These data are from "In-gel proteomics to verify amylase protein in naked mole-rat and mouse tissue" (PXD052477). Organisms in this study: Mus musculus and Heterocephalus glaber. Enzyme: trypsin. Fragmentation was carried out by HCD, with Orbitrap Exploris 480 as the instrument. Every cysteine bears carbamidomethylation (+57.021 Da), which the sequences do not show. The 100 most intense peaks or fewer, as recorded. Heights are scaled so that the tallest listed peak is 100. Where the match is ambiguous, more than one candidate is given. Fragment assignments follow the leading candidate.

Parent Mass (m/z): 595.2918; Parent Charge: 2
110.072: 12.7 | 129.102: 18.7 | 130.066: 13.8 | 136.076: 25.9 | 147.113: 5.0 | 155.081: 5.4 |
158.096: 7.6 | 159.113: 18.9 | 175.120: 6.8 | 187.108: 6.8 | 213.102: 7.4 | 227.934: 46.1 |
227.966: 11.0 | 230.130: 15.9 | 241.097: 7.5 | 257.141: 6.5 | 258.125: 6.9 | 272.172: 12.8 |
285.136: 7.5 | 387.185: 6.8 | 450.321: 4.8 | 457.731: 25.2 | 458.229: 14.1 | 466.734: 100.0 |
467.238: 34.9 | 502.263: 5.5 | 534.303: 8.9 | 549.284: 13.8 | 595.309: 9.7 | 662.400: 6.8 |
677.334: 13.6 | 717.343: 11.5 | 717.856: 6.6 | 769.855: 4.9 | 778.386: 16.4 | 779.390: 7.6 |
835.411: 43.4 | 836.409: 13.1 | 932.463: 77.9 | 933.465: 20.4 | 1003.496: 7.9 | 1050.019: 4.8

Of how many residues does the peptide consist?
The peptide is 10 residues long.

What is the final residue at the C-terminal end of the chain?
Arginine (R).

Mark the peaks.
155.08 PG internal | 175.12 y1 | 230.13 a2 | 258.13 b2 | 457.73 y8-H2O^2 | 458.23 y8-H2O^2+i | 466.73 y8^2 | 467.24 y8^2+i | 502.26 y9^2 | 549.28 y4 | 677.33 y5 | 778.39 y6 | 779.39 y6+i | 835.41 y7 | 836.41 y7+i | 932.46 y8 | 933.47 y8+i | 1003.50 y9

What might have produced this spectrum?
WAPGTQCITR
Assignment confidence: 0.99

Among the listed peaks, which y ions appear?
y1, y4, y5, y6, y7, y8 and y9.

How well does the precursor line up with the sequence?
We calculate m/z 595.2928, so the error is -1.6 ppm.

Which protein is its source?
Tyrosine-protein kinase (Matk, A0AAX6RW20, Heterocephalus glaber), residues 6 to 15 (shared; other genes: 1).